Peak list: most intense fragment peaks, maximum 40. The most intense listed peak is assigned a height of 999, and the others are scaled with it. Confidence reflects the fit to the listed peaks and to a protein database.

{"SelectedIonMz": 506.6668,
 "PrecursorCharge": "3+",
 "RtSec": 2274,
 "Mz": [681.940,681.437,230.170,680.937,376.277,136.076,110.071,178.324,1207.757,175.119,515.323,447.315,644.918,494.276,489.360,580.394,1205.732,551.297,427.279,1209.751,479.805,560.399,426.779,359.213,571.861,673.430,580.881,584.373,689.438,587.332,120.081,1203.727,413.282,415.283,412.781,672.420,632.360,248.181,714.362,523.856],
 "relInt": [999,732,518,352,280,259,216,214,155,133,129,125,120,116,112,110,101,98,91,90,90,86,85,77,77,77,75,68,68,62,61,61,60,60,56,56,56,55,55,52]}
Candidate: [+229.1629]-EIK[+229.1629]EAIK[+229.1629]
Estimated probability: 65%
Other candidates: [+229.1629]-ELK[+229.1629]EAIK[+229.1629], probability 35%
I/L variants: identical fragment masses.
Neutral mass: 1516.979 Da
Annotated peaks for the leading candidate: whole tag at 230.170; y1 at 376.277; b5++ at 515.323; y2 at 489.360; y6++ at 580.394; b4++ at 479.805; y3 at 560.399; b1 at 359.213; b6++ at 571.861; y4 at 689.438; b3++ at 415.283; y4-NH3 at 672.420; y5++ at 523.856

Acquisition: Material from Homo sapiens was analysed. The sample: material: cultured cells. Enzymatic digestion was performed using trypsin. Instrument used: Orbitrap Fusion Lumos. Fragmentation used: HCD.